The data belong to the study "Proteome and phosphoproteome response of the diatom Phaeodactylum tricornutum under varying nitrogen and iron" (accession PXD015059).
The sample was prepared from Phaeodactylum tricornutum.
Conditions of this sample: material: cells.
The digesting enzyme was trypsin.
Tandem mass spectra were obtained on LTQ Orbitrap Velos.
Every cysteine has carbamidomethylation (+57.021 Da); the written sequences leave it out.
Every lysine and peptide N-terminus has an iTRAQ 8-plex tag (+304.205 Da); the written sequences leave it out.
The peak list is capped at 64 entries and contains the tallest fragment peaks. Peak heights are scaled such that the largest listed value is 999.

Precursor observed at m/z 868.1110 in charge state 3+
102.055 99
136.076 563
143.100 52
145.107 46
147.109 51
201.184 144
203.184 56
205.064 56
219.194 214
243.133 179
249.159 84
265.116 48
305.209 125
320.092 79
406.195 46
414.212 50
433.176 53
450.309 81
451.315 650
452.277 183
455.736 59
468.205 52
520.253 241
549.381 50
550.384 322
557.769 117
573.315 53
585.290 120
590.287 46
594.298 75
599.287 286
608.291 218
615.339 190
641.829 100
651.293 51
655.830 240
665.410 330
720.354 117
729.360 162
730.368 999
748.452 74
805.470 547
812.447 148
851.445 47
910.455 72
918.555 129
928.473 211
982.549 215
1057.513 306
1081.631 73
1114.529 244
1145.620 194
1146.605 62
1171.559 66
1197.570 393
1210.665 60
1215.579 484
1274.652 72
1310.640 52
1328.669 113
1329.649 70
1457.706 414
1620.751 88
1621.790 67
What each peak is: b_3+ = 730.368 | y_1+ = 451.315 | imm(Y) = 136.076 | y_5-CH4SO+ = 805.470 | b_8+ = 1215.579 | b_10+ = 1457.706 | b_8-H2O+ = 1197.570 | y_3+ = 665.410 | y_2+ = 550.384 | b_6+ = 1057.513 | b_7+ = 1114.529 | y_6+ = 982.549 | b_5+ = 928.473 | y_7+ = 1145.620 | b_2+ = 615.339 | b_1+ = 452.277 | int(LE) = 243.133 | y_4+ = 812.447 | y_6-CH4SO+ = 918.555 | tag ion = 305.209 | b_9+ = 1328.669 | imm(E) = 102.055 | b_11+ = 1620.751 | int(GM(ox)D) = 320.092 | y_4-CH4SO+ = 748.452 | y_8+ = 1274.652 | b_5-H2O+ = 910.455 | int(GM(ox)) = 205.064 | int(LGM(ox)D) = 433.176 | y_7++ = 573.315 | b_9-H2O+ = 1310.640 | y_5-H2O+ = 851.445 | int(LEY) = 406.195
First choice: FYDPTEGTLEYLGM(ox)DVK [99%]
Chemical formula: C104[13C]14H180N24[15N]2O37S | Monoisotopic mass: 2601.3134 Da | Error: -0.8 ppm | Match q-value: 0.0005 | Neutral mass: 2601.311 Da